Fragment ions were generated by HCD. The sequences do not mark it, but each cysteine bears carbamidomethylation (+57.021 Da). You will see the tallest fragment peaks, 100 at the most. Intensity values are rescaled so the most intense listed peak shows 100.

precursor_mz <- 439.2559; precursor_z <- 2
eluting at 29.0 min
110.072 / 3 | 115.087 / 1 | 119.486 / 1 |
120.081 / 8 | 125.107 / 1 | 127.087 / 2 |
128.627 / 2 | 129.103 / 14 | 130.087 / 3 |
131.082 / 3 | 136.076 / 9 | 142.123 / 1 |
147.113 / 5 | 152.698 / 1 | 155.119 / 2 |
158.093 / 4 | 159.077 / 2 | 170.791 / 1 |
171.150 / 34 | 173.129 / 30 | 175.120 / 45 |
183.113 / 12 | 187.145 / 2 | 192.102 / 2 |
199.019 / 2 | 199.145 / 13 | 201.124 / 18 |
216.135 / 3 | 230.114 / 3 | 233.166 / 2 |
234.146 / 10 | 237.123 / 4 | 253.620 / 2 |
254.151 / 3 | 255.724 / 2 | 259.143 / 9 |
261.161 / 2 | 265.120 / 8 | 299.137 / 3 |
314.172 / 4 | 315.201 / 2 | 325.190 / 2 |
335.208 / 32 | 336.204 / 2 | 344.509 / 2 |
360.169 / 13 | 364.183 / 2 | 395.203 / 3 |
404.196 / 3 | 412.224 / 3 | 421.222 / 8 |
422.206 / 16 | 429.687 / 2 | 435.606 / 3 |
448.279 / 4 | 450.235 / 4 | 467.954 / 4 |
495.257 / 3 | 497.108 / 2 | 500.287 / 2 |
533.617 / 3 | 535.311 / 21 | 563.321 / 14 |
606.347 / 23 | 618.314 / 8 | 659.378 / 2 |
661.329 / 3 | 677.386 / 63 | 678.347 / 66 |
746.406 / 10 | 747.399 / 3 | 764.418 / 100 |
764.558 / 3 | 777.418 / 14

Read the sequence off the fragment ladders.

Neutral precursor mass: 876.497 Da, from m/z 439.2559 at charge 2+.

y ladder, read from the C-terminal end, beginning with water plus a proton (19.018):
y1 147.113: +128.095 = K
y2 234.146: +87.033 = S
y4 448.279: +214.133 = a gap that fits L/I + T (order open)
y5 535.311: +87.032 = S
y6 606.347: +71.036 = A
y7 677.386: +71.039 = A
y8 764.418: +87.032 = S
Last y ion to MH+: 113.09 = L/I

These steps get as far as LSAAS{214.133}SK, leaving the gaps open. L stands for leucine or isoleucine, which have the same mass.

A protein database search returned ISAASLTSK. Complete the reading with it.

214.133 Da is LT, whose residues add up to 214.132.
Calculated mass 876.492 Da; observed 876.497 Da.

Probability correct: 0.99
What each peak is:
147.113,y1
234.146,y2
448.279,y4
535.311,y5
606.347,y6
677.386,y7
764.418,y8
201.124,b2
129.103,y1-H2O
130.087,y1-NH3
216.135,y2-H2O
659.378,y7-H2O
746.406,y8-H2O
747.399,y8-NH3
183.113,b2-H2O
254.151,b3-H2O
325.190,b4-H2O
412.224,b5-H2O
173.129,a2
131.082,int. SA-CO
159.077,int. SA
230.114,int. SAA